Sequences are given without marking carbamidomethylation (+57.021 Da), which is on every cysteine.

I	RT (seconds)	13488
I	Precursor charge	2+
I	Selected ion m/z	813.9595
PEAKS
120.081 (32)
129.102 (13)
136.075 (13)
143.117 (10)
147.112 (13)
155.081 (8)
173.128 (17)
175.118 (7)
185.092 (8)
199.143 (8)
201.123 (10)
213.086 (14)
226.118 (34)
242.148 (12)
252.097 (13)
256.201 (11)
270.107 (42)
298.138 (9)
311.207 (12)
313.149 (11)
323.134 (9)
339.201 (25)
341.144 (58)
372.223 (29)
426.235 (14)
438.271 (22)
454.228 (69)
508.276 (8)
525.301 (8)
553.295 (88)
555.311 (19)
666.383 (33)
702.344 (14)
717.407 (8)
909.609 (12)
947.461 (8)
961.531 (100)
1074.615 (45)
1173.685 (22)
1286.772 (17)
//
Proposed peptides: {"DPGALVIPFSGALELK": 0.99}
PTMs: none
Elemental formula: C76H123N17O22
Precursor error: +1.0 ppm
Matched intensity: 79%
Protein: Obg-like ATPase 1 (OLA1, Q9NTK5)
Position in protein: 255-270
Organism: Homo sapiens
Stretches of unproven order: D1-P2, P8-F9, S10-L15
Peak labels:
m/z 120.081: immonium F
m/z 129.102: y(1)-H2O
m/z 147.112: y(1)
m/z 155.081: internal-PG
m/z 185.092: a(2)
m/z 213.086: b(2)
m/z 226.118: internal-PGA
m/z 242.148: internal-GAL
m/z 252.097: b(3)-H2O
m/z 270.107: b(3)
m/z 313.149: a(4)
m/z 323.134: b(4)-H2O
m/z 339.201: internal-PGAL
m/z 341.144: b(4)
m/z 426.235: a(5)
m/z 438.271: internal-PGALV
m/z 454.228: b(5)
m/z 525.301: a(6)
m/z 553.295: b(6)
m/z 666.383: b(7)
m/z 717.407: y(7)
m/z 961.531: y(9)
m/z 1074.615: y(10)
m/z 1173.685: y(11)
m/z 1286.772: y(12)

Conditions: The analysed material came from Homo sapiens. Recorded for this sample: material: glioblastoma cell line cells. The spectra were recorded with HCD fragmentation.